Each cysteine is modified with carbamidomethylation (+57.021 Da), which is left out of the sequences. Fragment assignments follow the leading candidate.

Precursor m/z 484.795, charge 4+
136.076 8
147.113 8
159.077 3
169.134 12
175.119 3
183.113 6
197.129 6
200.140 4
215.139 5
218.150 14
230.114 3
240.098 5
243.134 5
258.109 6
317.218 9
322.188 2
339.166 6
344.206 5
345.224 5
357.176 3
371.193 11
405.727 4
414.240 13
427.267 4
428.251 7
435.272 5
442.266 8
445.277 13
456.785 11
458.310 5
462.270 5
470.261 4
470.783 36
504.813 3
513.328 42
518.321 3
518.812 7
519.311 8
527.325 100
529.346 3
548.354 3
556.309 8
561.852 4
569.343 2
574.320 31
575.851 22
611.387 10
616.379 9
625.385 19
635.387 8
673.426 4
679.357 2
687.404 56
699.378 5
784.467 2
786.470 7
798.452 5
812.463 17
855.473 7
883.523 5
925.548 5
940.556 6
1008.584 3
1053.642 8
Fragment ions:
147.113 y1
218.150 y2
317.218 y3
445.277 y4
574.320 y5
687.404 y6
344.206 y6^2
786.470 y7
883.523 y8
442.266 y8^2
414.240 b7^2
940.556 b8
470.783 b8^2
1053.642 b9
527.325 b9^2
575.851 b10^2
625.385 b11^2
200.140 y2-18
427.267 y4-18
428.251 y4-17
556.309 y5-18
405.727 b7-17^2
462.270 b8-17^2
518.321 b9-18^2
518.812 b9-17^2
616.379 b11-18^2
169.134 internal PV-28
197.129 internal PV
215.139 internal LE-28
230.114 internal EQ-28
240.098 internal EQ-18
243.134 internal LE
258.109 internal EQ
339.166 internal EQV-18
357.176 internal EQV
371.193 internal LEQ
470.261 internal VLEQ
519.311 b9-17^2 13C
Best hit: KISNIRDLLPVLEQVAK 99%
Modifications: none
Chemical formula: C87H154N24O25
Bonds covered: 10 of 16
Source protein: Chaperonin GroEL (groEL, Q0KDR7)
Protein positions: 226-242
Measured neutral mass: 1935.151 Da

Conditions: Sample: Cupriavidus necator H16. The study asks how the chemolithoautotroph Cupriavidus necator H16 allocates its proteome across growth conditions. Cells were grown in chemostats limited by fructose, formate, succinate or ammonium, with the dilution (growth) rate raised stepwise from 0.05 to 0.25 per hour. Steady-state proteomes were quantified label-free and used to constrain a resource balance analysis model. Recorded for this sample: strain: H16 (DSM 428); genome: GCA_000009285.2; material: whole cells; setting: chemostat steady state; medium: minimal medium, ammonium limitation (fructose carbon source); dilution rate: 0.25 per hour. The protein sample was treated with trypsin for digestion. Note that the data were acquired on Q Exactive HF with HCD fragmentation.